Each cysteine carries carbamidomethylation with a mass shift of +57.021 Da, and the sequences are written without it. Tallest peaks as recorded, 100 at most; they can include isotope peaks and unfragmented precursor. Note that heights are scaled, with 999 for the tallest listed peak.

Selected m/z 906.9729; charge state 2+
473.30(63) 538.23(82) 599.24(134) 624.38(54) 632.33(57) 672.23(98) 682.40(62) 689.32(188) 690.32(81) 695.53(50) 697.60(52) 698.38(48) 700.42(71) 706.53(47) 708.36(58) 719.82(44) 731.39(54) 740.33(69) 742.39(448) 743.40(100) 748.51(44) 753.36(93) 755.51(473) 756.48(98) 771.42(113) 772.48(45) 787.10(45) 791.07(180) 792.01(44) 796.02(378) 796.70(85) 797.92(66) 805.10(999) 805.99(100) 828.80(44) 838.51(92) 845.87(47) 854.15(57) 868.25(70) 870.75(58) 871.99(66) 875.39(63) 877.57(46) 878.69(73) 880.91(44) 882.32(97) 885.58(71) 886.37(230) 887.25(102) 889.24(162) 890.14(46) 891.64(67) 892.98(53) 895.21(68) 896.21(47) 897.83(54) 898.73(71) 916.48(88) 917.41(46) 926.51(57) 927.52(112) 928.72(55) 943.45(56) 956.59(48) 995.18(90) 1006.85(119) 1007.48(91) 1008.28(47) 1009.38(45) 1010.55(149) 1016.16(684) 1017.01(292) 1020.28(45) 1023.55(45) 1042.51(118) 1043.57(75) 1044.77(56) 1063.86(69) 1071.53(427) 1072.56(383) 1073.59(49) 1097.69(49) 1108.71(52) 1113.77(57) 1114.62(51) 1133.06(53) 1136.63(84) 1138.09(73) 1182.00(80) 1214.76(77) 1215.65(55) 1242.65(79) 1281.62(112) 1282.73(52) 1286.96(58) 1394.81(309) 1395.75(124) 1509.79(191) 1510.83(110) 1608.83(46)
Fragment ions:
- b6, 599.24
- b7-H2O, 682.40
- b7, 700.42
- y6, 742.39
- y6 isotope, 743.40
- b8-H2O, 753.36
- b15++, 755.51
- b8, 771.42
- b8 isotope, 772.48
- b16-H2O++, 796.02
- b16++, 805.10
- b9, 886.37
- b9 isotope, 887.25
- y8, 927.52
- b10, 943.45
- y9, 1042.51
- b11, 1071.53
- y11, 1214.76
- y11 isotope, 1215.65
- b13, 1281.62
- b13 isotope, 1282.73
- b14, 1394.81
- b14 isotope, 1395.75
- b15, 1509.79
- b15 isotope, 1510.83
- b16, 1608.83
Peptide candidates:
#1 GIEDALTADGKPLLDVW - confident
Molecular formula: C82H129N19O27
Theoretical neutral mass: 1811.9305 Da
Mass error: +0.4 ppm
Explained intensity: 45%
Bonds covered: 10 of 16
Source protein: GMP synthase [glutamine-hydrolyzing] (guaA, P64295)
Position in protein: 124-140
Neutral mass: 1811.931 Da
Specificity: one end was not made by the enzyme
Order not shown by the fragments: G1-L6, P12-L13

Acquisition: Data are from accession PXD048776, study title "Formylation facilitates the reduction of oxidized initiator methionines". The sample was obtained from Escherichia coli. The sample: method: C18 nanoLC, Orbitrap Fusion Lumos, positive mode, DDA CID. The digestion used trypsin. Precursors were fragmented using CID. The fragment scans are low resolution (about ±0.5 m/z).